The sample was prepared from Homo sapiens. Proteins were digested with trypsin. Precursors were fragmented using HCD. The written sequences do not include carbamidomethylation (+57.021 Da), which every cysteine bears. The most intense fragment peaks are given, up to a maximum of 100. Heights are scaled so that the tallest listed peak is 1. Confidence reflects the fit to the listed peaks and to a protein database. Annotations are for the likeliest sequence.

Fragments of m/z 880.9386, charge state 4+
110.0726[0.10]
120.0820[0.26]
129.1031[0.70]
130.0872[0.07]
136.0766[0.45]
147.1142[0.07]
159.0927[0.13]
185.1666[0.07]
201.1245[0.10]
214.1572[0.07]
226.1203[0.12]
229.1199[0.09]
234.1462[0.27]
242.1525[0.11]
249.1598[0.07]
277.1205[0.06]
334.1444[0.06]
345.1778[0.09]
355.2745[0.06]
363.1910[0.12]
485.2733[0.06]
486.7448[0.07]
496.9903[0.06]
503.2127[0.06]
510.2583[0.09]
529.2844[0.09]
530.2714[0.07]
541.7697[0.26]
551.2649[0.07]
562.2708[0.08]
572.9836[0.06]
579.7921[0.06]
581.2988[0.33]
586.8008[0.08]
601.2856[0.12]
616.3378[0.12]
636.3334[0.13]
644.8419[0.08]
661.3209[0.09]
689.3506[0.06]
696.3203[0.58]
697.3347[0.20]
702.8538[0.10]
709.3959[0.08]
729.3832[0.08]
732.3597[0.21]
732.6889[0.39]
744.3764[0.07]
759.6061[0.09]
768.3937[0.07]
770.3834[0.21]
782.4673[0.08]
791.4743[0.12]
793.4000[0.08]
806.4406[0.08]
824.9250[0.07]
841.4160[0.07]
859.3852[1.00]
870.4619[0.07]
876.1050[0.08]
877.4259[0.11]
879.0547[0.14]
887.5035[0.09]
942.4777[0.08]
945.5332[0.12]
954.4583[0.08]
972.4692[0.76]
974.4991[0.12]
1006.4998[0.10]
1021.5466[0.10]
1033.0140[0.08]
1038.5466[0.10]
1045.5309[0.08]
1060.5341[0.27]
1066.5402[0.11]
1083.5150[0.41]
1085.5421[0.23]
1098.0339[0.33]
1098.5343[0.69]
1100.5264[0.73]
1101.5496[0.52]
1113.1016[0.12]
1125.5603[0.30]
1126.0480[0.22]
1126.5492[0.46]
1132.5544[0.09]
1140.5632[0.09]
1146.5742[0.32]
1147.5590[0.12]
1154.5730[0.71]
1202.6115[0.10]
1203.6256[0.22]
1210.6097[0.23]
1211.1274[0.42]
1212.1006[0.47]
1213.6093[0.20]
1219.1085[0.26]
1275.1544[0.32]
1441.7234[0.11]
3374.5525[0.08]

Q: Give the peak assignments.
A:
| m/z | ion |
|---|---|
| 147.1142 | y1 |
| 234.1462 | y2 |
| 363.1910 | y3 |
| 510.2583 | y4 |
| 581.2988 | y5 |
| 696.3203 | y6 |
| 859.3852 | y7 |
| 1100.5264 | y9 |
| 1213.6093 | y10 |
| 824.9250 | y14++ |
| 1125.5603 | y19++ |
| 601.2856 | b5 |
| 729.3832 | b6 |
| 972.4692 | b8 |
| 486.7448 | b8++ |
| 1085.5421 | b9 |
| 586.8008 | b10++ |
| 636.3334 | b11++ |
| 1098.0339 | b19++ |
| 732.3597 | b19+++ |
| 1154.5730 | b20++ |
| 1211.1274 | b21++ |
| 1275.1544 | b22++ |
| 942.4777 | b24+++ |
| 129.1031 | y1-H2O |
| 130.0872 | y1-NH3 |
| 1083.5150 | y9-NH3 |
| 541.7697 | y9-H2O++ |
| 226.1203 | b2-H2O |
| 954.4583 | b8-H2O |
| 1202.6115 | b21-NH3++ |
| 345.1778 | a3 |
| 201.1245 | int IS |
| 214.1572 | int QL-CO |
| 229.1199 | int EV |
| 242.1525 | int QL |
| 277.1205 | int FE |
| 334.1444 | int DAF |
| 485.2733 | int KNEI |
| 110.0726 | imm H |
| 120.0820 | imm F |
| 136.0766 | imm Y |
| 732.6889 | b19+++ isotope |
| 1098.5343 | b19++ isotope |

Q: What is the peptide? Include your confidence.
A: DKEEVKNEISVMNQLDHANLIQLYDAFESK
Probability: 99%
Other contenders: none

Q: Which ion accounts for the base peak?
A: The peak at m/z 859.3852 is assigned to y7, which represents the last 7 residues (YDAFESK), charge 1+.

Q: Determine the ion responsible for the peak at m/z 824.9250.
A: That peak, m/z 824.9250, is y14++: the last 14 residues (HANLIQLYDAFESK), charge 2+.